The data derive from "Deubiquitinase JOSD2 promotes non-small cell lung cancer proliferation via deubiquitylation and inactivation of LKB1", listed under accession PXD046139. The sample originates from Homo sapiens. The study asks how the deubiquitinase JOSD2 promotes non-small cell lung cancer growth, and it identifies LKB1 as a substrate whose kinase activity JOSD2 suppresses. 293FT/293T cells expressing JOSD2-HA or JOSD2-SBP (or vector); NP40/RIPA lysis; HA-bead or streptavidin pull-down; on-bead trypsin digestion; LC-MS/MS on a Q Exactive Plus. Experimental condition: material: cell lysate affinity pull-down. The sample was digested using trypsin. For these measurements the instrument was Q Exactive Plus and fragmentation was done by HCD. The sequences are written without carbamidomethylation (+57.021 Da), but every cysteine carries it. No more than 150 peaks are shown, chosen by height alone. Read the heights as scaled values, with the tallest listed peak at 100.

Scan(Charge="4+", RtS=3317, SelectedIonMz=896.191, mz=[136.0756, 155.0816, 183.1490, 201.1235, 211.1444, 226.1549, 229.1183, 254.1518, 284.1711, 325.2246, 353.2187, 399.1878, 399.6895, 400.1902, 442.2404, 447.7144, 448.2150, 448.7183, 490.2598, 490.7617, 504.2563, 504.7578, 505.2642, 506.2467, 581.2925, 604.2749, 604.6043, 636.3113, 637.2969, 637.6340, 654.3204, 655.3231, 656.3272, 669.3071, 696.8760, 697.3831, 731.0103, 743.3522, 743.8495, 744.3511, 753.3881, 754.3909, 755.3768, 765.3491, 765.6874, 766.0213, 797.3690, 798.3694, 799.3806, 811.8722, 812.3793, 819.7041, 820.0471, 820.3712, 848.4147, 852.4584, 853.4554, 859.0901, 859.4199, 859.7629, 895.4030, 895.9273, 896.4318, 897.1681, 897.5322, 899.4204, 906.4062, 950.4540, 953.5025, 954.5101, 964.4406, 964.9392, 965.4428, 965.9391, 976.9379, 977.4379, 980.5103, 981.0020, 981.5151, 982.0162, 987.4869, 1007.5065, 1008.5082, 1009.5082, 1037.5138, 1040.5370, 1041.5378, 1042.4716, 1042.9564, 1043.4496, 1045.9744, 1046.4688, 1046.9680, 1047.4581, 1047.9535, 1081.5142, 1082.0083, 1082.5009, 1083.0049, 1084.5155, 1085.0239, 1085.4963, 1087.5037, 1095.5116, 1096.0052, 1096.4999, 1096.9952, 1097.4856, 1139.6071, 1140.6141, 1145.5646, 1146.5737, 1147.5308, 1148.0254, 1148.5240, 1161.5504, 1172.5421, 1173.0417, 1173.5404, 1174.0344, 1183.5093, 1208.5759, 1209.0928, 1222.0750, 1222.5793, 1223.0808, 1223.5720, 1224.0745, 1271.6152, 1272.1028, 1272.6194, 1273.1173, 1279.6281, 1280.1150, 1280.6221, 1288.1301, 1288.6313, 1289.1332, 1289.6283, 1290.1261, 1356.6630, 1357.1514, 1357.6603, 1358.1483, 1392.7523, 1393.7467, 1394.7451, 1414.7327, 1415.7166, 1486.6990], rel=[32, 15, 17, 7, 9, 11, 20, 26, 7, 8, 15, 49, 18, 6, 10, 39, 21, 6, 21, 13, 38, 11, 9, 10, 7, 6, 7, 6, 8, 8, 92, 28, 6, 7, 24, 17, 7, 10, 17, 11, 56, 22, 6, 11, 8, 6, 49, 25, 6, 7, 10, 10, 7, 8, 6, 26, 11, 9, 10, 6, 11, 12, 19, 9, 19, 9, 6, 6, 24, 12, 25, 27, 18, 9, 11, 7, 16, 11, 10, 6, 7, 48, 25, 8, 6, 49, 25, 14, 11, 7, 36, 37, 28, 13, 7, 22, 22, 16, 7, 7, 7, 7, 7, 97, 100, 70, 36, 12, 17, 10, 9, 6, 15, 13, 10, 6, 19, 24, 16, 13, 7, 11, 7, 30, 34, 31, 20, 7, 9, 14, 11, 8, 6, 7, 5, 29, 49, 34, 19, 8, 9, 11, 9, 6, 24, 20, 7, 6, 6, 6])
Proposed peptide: no peptide assigned